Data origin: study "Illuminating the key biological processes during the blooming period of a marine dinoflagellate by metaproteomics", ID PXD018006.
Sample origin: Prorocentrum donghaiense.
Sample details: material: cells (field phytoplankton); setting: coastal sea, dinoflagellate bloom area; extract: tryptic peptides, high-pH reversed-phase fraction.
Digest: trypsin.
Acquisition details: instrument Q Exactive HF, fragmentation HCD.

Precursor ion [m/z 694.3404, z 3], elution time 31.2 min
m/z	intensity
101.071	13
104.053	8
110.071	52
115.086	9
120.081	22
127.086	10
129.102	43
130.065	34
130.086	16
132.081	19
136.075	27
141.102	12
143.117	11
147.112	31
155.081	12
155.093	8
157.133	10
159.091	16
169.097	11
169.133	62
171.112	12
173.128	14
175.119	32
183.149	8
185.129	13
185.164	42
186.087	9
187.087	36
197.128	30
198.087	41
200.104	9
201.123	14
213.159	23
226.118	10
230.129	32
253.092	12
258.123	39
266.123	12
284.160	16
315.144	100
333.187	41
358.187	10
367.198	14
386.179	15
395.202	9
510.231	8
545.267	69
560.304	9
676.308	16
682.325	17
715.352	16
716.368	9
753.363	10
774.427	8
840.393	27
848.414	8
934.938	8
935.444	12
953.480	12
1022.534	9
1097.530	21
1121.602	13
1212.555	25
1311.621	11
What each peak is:
175.119,y(1)
333.187,y(3)
545.267,y(5)
682.325,y(6)
753.363,y(7)
840.393,y(8)
953.480,y(9)
1097.530,y(11)
1212.555,y(12)
1311.621,y(13)
848.414,y(17)^2
258.123,b(2)
315.144,b(3)
386.179,b(4)
230.129,a(2)
358.187,a(4)
226.118,internal-GAP
284.160,internal-PVS
110.071,H immonium
159.091,W immonium
Peptide: AWGAPVSTVDGSISAHPDTGR
How sure: confident
Lower-ranked matches: none
Modifications: none; Molecular formula: C89H137N27O31; Calculated monoisotopic mass: 2079.9974 Da; Intensity explained: 42%; Bond coverage: 13 of 20; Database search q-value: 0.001; Protein: Alpha-L-glutamate ligase-related protein ATP-grasp domain-containing protein (PCOR1329_LOCUS35822, A0ABN9T5U9); Protein positions: 74-94